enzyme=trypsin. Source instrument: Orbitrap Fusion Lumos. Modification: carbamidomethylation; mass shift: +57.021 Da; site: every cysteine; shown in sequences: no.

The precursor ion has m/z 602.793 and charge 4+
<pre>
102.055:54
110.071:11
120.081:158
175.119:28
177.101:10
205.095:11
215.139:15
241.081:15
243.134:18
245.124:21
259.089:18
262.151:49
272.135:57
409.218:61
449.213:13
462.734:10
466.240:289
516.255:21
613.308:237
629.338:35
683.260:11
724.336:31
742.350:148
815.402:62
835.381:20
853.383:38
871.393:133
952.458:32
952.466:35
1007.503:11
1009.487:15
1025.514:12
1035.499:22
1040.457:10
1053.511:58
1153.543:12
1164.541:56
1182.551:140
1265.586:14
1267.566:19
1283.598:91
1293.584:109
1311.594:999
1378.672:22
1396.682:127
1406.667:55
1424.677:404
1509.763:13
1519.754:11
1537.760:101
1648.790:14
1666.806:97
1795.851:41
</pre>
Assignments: 1311.594 = b11; 1424.677 = b12; 466.240 = y4; 613.308 = y5; 120.081 = imm(F); 742.350 = y6; 1182.551 = b10; 871.393 = y7; 1396.682 = a12; 1293.584 = b11-H2O; 1537.760 = b13; 1666.806 = b14; 1283.598 = a11; 815.402 = b7; 409.218 = y3; 1053.511 = b9; 272.135 = b2; 1164.541 = b10-H2O; 1406.667 = b12-H2O; 102.055 = imm(E); 262.151 = y2; 1795.851 = b15; 853.383 = y7-H2O; 629.338 = b5; 952.466 = b8; 724.336 = y6-H2O; 175.119 = y1; 1035.499 = b9-H2O; 516.255 = b4; 245.124 = y2-NH3; 243.134 = internal EI; 215.139 = internal EI-CO; 1648.790 = b14-H2O; 449.213 = y4-NH3; 1509.763 = a13; 1025.514 = a9; 205.095 = internal FG; 1519.754 = b13-H2O; 110.071 = imm(H); 177.101 = internal FG-CO
Best match: RDPFIGEHTEEILEEFGFSR, 0.99
PTMs: none | Intensity explained: 95% | Bond coverage: 16 of 19 | Measured neutral mass: 2407.143 Da | Residues the ladder does not order: R1-D2, P3-F4, G6-E7